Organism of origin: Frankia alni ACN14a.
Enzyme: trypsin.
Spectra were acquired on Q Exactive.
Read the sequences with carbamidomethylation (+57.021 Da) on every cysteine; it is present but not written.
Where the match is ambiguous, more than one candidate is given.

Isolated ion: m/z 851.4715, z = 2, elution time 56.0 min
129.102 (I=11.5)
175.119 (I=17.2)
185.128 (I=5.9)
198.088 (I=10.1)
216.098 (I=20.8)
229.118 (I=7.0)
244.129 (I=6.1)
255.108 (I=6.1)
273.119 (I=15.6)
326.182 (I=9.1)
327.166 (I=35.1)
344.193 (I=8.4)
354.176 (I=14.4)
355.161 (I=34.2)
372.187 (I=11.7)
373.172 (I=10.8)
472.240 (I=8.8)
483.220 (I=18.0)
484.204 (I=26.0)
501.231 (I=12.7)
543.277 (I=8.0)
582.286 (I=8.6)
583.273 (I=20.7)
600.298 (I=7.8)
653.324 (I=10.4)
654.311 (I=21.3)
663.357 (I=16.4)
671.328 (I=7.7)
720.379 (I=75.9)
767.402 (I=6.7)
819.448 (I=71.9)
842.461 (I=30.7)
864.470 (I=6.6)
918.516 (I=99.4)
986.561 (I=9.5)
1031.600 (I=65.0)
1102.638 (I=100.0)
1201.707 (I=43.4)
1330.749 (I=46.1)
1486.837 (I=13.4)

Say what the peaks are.
m/z 175.12: y(1) +R
m/z 663.36: y(6)
m/z 720.38: y(7) +G
m/z 819.45: y(8) +V
m/z 918.52: y(9) +V
m/z 1031.60: y(10) +I
m/z 1102.64: y(11) +A
m/z 1201.71: y(12) +V
m/z 1330.75: y(13) +E
m/z 1486.84: y(15) +GV
m/z 216.10: b(2) +QS
m/z 273.12: b(3) +G
m/z 372.19: b(4) +V
m/z 501.23: b(5) +E
m/z 600.30: b(6) +V
m/z 198.09: b(2)-H2O
m/z 255.11: b(3)-H2O
m/z 354.18: b(4)-H2O
m/z 355.16: b(4)-NH3
m/z 483.22: b(5)-H2O
m/z 484.20: b(5)-NH3
m/z 582.29: b(6)-H2O
m/z 583.27: b(6)-NH3
m/z 653.32: b(7)-H2O
m/z 654.31: b(7)-NH3
m/z 344.19: a(4)
m/z 842.46: precursor-H2O++
m/z 185.13: int AI
m/z 229.12: int VE
m/z 244.13: int SGV
m/z 373.17: int SGVE

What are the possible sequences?
QSGVEVAIVVGGGNLFR
Reliability: 99%
Alternative assignments: none found

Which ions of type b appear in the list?
b2, b3, b4, b5 and b6.